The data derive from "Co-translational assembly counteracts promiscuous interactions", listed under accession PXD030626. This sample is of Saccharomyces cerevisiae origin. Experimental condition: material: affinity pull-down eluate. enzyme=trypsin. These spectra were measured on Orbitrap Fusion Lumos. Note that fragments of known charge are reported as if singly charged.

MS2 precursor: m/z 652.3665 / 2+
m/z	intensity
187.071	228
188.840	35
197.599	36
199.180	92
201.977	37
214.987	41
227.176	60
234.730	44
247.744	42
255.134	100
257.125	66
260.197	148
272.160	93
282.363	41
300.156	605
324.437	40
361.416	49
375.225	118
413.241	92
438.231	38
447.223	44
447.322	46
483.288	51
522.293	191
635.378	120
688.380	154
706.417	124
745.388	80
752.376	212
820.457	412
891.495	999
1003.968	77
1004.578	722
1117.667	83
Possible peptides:
  DALLANALFDLK (confidence 0.99)
PTMs: none
Monoisotopic mass: 1302.7184 Da
Error: +0.1 ppm
Bonds covered: 9 of 11
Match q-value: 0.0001
Protein match: DNA mismatch repair protein MSH6 (MSH6, Q03834)
Species: Saccharomyces cerevisiae
Order not shown by the fragments: D1-A2, L11-K12
Fragment annotation: {"187.07": "b2", "199.18": "internal LL-CO", "227.18": "internal LL", "257.13": "internal ANA", "260.20": "y2", "272.16": "a3", "300.16": "b3", "375.23": "y3", "413.24": "b4", "447.22": "internal ALFD", "522.29": "y4", "635.38": "y5", "706.42": "y6", "820.46": "y7", "891.50": "y8", "1004.58": "y9", "1117.67": "y10"}